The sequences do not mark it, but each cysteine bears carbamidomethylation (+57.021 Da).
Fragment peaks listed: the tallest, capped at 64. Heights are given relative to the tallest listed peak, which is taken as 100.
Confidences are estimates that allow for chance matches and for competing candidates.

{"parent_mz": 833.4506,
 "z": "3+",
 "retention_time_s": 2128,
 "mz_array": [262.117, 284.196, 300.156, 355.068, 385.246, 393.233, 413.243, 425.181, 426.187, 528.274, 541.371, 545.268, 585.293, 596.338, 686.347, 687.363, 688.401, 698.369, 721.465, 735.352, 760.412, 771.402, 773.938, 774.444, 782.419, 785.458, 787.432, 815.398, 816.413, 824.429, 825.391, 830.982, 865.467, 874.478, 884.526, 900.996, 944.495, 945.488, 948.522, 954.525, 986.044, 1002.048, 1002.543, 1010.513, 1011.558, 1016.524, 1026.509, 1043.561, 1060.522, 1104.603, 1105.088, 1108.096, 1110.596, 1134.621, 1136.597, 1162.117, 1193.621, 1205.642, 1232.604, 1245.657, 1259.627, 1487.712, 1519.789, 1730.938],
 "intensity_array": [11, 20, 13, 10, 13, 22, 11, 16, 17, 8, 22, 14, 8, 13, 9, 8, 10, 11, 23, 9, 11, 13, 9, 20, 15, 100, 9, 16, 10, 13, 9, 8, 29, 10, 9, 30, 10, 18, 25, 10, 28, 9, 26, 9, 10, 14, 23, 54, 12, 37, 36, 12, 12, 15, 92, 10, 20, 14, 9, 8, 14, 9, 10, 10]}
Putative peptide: ILGEN(+0.98)GIAPLKADAWYPM(+15.99)PALLK
How sure: 99%
Mods: deamidation on N5 and oxidation on M18
Elemental formula: C117H184N26O32S
Backbone bonds with an ion: 14 of 22
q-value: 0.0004
Protein match: 4-vinyl reductase 4VR domain-containing protein (MXAN_6755, Q1CXK1)
Protein positions: 46-68
Order taken from the database: P9-L10, K11-D13, P19-K23
Identified fragments:
284.196  b3
300.156  internal LGE
385.246  a4
393.233  y7^2+
413.243  b4
528.274  b5
541.371  y5
585.293  b6
596.338  internal PLKADA
687.363  y12-H2O^2+
688.401  y6
698.369  b7
721.465  y7-CH4SO
760.412  y13^2+
785.458  y7
865.467  y15^2+
884.526  y8-CH4SO
900.996  y16^2+
948.522  y8
986.044  y18^2+
1011.558  y19-CH4SO^2+
1043.561  y19^2+
1108.096  y20^2+
1134.621  y9
1136.597  y21^2+
1205.642  y10
1519.789  y13

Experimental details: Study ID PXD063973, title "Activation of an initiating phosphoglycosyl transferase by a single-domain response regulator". Biological source: Myxococcus xanthus DK 1622. Recorded for this sample: strain: DK1622 background; material: cells. Digestion of the proteins employed trypsin. How were the spectra acquired? On Orbitrap Exploris 480, using HCD.